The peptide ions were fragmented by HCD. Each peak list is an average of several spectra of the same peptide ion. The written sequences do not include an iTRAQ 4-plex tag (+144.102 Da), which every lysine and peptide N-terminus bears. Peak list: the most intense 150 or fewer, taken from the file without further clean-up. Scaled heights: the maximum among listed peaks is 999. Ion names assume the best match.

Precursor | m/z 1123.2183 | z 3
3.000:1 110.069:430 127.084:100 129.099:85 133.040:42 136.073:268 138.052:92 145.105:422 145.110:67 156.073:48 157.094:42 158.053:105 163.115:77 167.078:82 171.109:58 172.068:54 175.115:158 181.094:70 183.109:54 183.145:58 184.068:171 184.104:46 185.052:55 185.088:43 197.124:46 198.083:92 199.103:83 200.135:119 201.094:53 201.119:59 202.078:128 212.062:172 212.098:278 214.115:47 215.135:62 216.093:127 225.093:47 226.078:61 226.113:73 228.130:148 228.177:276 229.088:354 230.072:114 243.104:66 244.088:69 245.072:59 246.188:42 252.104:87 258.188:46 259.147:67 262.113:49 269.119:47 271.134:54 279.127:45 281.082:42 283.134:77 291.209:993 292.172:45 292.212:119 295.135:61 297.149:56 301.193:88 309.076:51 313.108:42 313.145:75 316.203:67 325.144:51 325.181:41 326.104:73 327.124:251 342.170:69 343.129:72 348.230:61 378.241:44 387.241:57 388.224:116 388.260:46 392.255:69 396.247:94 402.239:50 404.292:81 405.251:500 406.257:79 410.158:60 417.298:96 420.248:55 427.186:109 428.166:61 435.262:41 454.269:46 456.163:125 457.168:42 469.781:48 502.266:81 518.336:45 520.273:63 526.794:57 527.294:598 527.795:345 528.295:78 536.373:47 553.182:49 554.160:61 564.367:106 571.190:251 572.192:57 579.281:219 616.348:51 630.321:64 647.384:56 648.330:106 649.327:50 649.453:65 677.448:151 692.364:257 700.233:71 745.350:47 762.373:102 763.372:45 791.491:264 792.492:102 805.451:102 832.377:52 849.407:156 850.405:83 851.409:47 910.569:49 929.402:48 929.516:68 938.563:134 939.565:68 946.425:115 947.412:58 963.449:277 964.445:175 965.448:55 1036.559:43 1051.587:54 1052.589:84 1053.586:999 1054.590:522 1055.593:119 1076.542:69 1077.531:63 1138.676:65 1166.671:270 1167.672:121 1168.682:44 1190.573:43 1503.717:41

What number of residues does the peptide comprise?
The peptide is 25 residues long.

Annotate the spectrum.
145.105: intact tag
291.209: y1
292.212: y1 M+1
295.135: PTN-H2O internal
313.145: PTN internal
325.181: IPN internal
327.124: PND internal
342.170: NNI internal
387.241: b4-H2O^2+
388.224: y2-NH3
396.247: b4^2+
405.251: y2
406.257: y2 M+1
417.298: b1
427.186: PTNN internal
456.163: PNDE internal
457.168: PNDE internal M+1
469.781: b5^2+
502.266: y3-NH3
527.294: b6^2+
527.795: b6^2+ M+1
528.295: b6^2+ M+2
536.373: a2
564.367: b2
571.190: PNDED internal
572.192: PNDED internal M+1
630.321: y4-H2O
648.330: y4
649.327: y4 M+1
649.453: a3
677.448: b3
700.233: PNDEDE internal
745.350: y5-NH3
762.373: y5
763.372: y5 M+1
791.491: b4
792.492: b4 M+1
832.377: y6-NH3
849.407: y6
850.405: y6 M+1
851.409: y6 M+2
910.569: a5
929.402: y15-H2O^2+
938.563: b5
939.565: b5 M+1
946.425: y7-NH3
963.449: y7
964.445: y7 M+1
965.448: y7 M+2
1036.559: b6-NH3
1053.586: b6
1054.590: b6 M+1
1055.593: b6 M+2
1076.542: y8
1077.531: y8 M+1
1138.676: a7
1166.671: b7
1167.672: b7 M+1
1168.682: b7 M+2
1190.573: y9

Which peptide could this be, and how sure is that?
KFLNFDIPNDEDEPTNNINSNENNK - 99%

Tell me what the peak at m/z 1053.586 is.
m/z 1053.586 is b6: the first 6 residues (KFLNFD), charge 1+.

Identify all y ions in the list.
y1, y2, y4, y5, y6, y7, y8 and y9.